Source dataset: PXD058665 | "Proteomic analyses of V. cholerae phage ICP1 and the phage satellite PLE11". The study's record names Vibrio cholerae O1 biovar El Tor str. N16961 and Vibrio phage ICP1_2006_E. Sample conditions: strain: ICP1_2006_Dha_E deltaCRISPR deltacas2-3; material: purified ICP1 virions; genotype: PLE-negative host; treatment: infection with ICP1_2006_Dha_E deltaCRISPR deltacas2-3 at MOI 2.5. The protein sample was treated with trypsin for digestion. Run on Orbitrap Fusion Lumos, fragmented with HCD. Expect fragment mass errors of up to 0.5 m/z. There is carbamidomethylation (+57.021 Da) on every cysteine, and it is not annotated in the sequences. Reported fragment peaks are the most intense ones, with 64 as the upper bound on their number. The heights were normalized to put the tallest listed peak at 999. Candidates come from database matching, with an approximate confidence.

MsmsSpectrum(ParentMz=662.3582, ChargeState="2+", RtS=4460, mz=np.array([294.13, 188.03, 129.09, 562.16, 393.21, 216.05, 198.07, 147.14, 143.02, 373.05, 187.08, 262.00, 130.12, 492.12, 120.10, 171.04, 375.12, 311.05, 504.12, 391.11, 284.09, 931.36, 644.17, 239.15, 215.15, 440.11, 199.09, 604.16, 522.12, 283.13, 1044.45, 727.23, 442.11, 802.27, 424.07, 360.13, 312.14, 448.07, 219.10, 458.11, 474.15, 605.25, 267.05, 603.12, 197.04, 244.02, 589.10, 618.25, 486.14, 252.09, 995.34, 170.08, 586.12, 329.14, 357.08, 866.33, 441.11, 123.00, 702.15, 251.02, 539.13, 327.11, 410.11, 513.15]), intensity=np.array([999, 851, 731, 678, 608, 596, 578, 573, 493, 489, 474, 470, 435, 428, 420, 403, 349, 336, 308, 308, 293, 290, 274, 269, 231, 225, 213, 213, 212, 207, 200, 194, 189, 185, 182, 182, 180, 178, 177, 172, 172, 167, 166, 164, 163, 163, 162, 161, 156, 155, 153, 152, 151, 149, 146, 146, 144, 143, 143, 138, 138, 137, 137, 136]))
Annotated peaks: 147.14 is y1+; 294.13 is y2+; 393.21 is y3+; 866.33 is y7+; 995.34 is y8+; 216.05 is b2+; 329.14 is b3+; 458.11 is b4+; 931.36 is b8+; 129.09 is y1-H2O+; 375.12 is y3-H2O+; 198.07 is b2-H2O+; 311.05 is b3-H2O+; 440.11 is b4-H2O+; 702.15 is b6-NH3+; 188.03 is a2+; 120.10 is imm. F
Likeliest peptide: NTLENM[+15.9949]IVVFK (99%)
Mods: oxidation on M6
Share of listed intensity explained: 40%
Backbone bonds with an ion: 6 of 10
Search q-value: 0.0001
From protein: Uncharacterized protein ORF120 (ORF120, F1D1E3)
Protein positions: 172-182
Stretches of unproven order: N1-T2, N5-V8